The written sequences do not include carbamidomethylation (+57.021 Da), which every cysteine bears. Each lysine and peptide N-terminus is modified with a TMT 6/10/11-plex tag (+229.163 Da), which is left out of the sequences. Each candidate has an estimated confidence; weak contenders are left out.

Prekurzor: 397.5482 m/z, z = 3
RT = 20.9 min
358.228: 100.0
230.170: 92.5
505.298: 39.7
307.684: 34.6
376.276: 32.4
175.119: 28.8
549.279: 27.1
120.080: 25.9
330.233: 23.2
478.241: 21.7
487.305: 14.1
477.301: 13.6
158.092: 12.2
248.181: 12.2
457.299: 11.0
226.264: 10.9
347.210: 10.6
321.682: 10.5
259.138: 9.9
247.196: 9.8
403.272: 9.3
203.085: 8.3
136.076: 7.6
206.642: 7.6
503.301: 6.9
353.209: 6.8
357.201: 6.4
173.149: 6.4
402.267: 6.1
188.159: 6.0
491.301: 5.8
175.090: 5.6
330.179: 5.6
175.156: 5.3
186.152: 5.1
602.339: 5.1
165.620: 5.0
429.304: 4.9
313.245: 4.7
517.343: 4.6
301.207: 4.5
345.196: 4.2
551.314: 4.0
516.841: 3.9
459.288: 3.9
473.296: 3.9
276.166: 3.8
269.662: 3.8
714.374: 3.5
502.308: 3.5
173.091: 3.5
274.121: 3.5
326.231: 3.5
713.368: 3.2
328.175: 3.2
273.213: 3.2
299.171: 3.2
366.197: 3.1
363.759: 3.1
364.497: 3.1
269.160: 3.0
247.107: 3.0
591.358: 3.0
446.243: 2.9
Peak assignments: 175.119: y(1)+ +R; 276.166: y(2)+ +T; 478.241: y(4)+ +MA; 549.279: y(5)+ +A; 358.228: b(1)+ +Q; 505.298: b(2)+ +F; 321.682: b(3)++ +H; 357.201: b(4)++ +A; 158.092: y(1)-NH3+; 259.138: y(2)-NH3+; 330.179: y(3)-NH3+; 330.233: a(1)+; 477.301: a(2)+; 173.091: internal AT; 175.090: internal AM-CO; 203.085: internal AM; 274.121: internal AMA; 120.080: imm(F); 230.170: intact tag
Rank 1: QFHAMATR
Reliability: 99%
Modifications: only the fixed ones
Chemical formula: C49[13C]4H84N15[15N]O13S
Calculated mass: 1189.6229 Da
Precursor error: -0.1 ppm
From protein: Signal-induced proliferation-associated protein 1 (SIPA1, Q96FS4)

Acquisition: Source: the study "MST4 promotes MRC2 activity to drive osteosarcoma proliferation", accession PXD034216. The sample originates from Homo sapiens. Digestion: trypsin. The peptide ions were fragmented by HCD; the mass spectrometer was Orbitrap Fusion.